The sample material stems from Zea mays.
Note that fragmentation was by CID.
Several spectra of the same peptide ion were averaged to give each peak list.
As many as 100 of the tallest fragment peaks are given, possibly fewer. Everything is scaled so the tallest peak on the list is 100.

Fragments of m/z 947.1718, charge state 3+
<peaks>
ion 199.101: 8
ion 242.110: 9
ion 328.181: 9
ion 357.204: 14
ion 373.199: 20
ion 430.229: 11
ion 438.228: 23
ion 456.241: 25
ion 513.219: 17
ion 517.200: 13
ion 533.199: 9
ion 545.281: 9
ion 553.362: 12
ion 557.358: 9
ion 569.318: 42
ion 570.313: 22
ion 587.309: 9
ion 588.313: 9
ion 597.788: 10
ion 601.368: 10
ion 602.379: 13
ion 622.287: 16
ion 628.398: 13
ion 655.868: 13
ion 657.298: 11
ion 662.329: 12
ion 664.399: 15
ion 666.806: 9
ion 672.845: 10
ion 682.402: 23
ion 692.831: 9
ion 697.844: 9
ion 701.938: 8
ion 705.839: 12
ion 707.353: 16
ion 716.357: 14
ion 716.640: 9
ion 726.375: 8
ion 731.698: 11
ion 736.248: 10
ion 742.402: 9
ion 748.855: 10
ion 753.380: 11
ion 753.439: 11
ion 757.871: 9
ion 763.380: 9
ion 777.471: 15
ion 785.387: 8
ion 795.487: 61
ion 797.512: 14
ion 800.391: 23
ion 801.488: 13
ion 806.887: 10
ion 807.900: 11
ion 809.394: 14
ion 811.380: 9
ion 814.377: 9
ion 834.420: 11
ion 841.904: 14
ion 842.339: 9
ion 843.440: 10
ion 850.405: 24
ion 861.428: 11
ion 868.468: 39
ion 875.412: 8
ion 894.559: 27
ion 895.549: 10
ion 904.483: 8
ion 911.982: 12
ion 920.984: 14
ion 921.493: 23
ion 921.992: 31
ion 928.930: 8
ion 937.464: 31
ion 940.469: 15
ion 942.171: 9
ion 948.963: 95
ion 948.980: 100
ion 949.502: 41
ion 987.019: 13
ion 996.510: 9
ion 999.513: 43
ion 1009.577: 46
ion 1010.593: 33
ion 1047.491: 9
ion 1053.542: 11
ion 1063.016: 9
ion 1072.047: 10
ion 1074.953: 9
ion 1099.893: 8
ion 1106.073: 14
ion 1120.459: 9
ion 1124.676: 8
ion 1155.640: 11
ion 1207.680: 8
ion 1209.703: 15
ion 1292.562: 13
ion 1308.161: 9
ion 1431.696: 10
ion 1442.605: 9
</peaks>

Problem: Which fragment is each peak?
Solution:
y3+ +EPK 373.20
y7+ 795.49
y8+ +V 894.56
y9+ +D 1009.58
y11+ +SI 1209.70
y12++ +T 655.87
y18++ 920.98
b3+ +EVV 328.18
b4+ +Q 456.24
b5+ +I 569.32
b6+ +L 682.40
b7+ +A 753.44
b8+ +D 868.47
b9+ +M 999.51
y7-H2O+ 777.47
y18-H2O++ 911.98
b4-H2O+ 438.23
b6-H2O+ 664.40
internal-PGS 242.11
b5+ isotope 570.31
y8+ isotope 895.55
y18++ isotope 921.49
y18++ 2nd isotope 921.99
y9+ isotope 1010.59

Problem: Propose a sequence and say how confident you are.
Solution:
1. EVVQILADMPGSTSTTSIDVPLVIEPK [0.99]